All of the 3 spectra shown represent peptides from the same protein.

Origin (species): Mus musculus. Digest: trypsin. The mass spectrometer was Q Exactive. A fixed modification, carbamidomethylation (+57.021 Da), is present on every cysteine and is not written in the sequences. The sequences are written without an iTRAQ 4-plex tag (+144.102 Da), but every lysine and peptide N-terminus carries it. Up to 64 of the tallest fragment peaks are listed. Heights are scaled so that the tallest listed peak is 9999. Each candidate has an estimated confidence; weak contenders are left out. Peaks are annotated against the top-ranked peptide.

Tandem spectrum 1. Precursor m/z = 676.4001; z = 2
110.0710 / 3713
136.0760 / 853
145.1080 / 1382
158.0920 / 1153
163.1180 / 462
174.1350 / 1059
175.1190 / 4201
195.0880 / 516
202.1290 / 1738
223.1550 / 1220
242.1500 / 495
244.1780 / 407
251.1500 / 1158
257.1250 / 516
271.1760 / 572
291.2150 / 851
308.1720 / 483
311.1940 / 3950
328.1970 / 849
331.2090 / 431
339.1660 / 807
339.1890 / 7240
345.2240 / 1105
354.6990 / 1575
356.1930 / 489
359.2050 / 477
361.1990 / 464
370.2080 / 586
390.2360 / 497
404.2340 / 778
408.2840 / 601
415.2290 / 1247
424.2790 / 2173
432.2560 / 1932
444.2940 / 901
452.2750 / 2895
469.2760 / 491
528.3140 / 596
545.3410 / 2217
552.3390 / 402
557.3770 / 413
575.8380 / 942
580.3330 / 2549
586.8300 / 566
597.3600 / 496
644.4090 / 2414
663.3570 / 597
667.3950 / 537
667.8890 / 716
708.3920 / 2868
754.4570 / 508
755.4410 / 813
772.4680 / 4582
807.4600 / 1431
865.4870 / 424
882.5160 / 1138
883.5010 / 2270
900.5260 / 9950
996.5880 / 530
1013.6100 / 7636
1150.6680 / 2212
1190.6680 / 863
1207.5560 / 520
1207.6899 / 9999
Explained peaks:
mz,ion
175.1190,y1
345.2240,y3
432.2560,y4
545.3410,y5
644.4090,y6
772.4680,y7
900.5260,y8
1013.6100,y9
1150.6680,y10
575.8380,y10++
202.1290,b1
339.1890,b2
452.2750,b3
580.3330,b4
708.3920,b5
354.6990,b5++
807.4600,b6
404.2340,b6++
158.0920,y1-NH3
271.1760,y2-NH3
328.1970,y3-NH3
415.2290,y4-NH3
528.3140,y5-NH3
754.4570,y7-H2O
755.4410,y7-NH3
882.5160,y8-H2O
883.5010,y8-NH3
996.5880,y9-NH3
174.1350,a1
311.1940,a2
424.2790,a3
552.3390,a4
667.3950,precursor-H2O++
667.8890,precursor-NH3++
223.1550,HL-CO internal
242.1500,LQ internal
251.1500,HL internal
257.1250,QQ internal
356.1930,QQV internal
370.2080,LQQ internal
469.2760,LQQV internal
110.0710,imm(H)
145.1080,cleaved tag
Interpretation: GHLQQVLSGLR (0.99)

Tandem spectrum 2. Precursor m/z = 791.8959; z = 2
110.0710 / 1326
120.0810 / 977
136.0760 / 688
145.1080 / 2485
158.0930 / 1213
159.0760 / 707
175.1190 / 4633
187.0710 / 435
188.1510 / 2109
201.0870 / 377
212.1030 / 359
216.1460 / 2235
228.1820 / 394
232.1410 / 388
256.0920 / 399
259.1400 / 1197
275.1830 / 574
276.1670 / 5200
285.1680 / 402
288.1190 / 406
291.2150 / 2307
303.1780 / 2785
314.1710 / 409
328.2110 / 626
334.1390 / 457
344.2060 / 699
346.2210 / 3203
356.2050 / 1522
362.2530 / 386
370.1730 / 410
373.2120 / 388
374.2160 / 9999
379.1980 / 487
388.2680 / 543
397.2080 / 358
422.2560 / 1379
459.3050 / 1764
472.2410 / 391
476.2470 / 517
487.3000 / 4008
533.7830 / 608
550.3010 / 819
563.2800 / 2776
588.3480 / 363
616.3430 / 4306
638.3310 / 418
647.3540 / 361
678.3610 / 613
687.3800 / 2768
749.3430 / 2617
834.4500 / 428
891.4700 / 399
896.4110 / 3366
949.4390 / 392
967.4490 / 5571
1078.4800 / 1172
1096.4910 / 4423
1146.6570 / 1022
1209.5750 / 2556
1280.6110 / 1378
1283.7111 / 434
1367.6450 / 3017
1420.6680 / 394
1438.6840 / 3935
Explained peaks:
mz,ion
175.1190,y1
276.1670,y2
476.2470,y4
563.2800,y5
749.3430,y7
896.4110,y8
967.4490,y9
1096.4910,y10
1209.5750,y11
1280.6110,y12
1367.6450,y13
216.1460,b1
303.1780,b2
374.2160,b3
487.3000,b4
616.3430,b5
687.3800,b6
834.4500,b7
891.4700,b8
158.0930,y1-NH3
259.1400,y2-NH3
949.4390,y9-H2O
1078.4800,y10-H2O
285.1680,b2-H2O
356.2050,b3-H2O
188.1510,a1
275.1830,a2
346.2210,a3
459.3050,a4
588.3480,a5
159.0760,SA internal
187.0710,GE internal
201.0870,EA internal
288.1190,ESA internal
314.1710,ALE internal
334.1390,FGE internal
120.0810,imm(F)
145.1080,cleaved tag
Interpretation: ASALEAFGESAETR (0.99)

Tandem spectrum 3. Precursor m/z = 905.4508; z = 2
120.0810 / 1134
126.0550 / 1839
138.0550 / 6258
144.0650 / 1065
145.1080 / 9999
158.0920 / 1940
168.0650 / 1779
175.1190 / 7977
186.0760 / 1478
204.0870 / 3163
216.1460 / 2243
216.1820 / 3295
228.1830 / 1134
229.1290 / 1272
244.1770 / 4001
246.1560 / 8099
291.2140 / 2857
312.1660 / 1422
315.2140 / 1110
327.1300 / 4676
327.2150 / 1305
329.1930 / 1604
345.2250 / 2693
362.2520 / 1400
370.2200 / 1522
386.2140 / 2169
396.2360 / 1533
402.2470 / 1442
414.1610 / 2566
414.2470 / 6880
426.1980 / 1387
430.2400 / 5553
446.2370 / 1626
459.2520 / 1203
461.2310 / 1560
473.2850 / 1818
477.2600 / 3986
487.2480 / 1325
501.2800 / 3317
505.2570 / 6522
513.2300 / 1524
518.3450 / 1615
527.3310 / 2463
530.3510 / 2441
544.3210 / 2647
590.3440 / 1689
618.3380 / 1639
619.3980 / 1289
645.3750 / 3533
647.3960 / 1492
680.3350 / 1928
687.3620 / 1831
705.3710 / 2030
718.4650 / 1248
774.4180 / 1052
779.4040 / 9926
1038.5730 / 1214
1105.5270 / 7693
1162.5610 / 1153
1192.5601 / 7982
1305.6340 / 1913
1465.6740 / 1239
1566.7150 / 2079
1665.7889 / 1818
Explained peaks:
mz,ion
175.1190,y1
246.1560,y2
446.2370,y4
680.3350,y6
779.4040,y7
1105.5270,y10
1192.5601,y11
1305.6340,y12
1465.6740,y13
1566.7150,y14
244.1770,b1
345.2250,b2
505.2570,b3
618.3380,b4
705.3710,b5
158.0920,y1-NH3
229.1290,y2-NH3
327.2150,b2-H2O
487.2480,b3-H2O
687.3620,b5-H2O
216.1820,a1
477.2600,a3
590.3440,a4
327.1300,PND internal
414.1610,SPND internal
426.1980,PNDV internal
513.2300,PNDVS internal
120.0810,imm(F)
145.1080,cleaved tag
Interpretation: VTCISPNDVSFAEAR (0.99)

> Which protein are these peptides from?
Tubulin-specific chaperone D (Tbcd, Q8BYA0).

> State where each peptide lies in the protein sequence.
ASALEAFGESAETR (24-37), GHLQQVLSGLR (791-801), VTCISPNDVSFAEAR (803-817).

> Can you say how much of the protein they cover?
3% of the protein: 40 of 1196 residues.